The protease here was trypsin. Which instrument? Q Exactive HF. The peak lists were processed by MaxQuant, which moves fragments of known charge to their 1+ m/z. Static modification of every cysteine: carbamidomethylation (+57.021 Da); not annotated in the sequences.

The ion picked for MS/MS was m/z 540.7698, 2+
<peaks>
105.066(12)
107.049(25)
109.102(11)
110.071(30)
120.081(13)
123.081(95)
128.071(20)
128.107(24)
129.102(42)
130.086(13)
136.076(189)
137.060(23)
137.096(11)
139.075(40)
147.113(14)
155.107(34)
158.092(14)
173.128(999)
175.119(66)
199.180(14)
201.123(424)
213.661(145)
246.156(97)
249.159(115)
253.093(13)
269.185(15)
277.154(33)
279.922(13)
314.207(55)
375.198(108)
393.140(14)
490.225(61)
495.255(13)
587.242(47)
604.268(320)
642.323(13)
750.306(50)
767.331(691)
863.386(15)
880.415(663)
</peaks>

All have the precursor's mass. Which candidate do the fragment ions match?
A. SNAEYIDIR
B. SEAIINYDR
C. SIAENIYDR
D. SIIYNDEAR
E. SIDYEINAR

The answer is D. Counting the matched b and y ions gives 1 for A, 1 for B, 3 for C, 9 for D and 4 for E.

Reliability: 0.99
Interpreted peaks:
136.076,immonium Y
158.092,y1-17
173.128,a2
175.119,y1
201.123,b2
246.156,y2
249.159,internal-IY-28
277.154,internal-IY
314.207,b3
375.198,y3
393.140,internal-YND
490.225,y4
587.242,y5-17
604.268,y5
750.306,y6-17
767.331,y6
863.386,y7-17
880.415,y7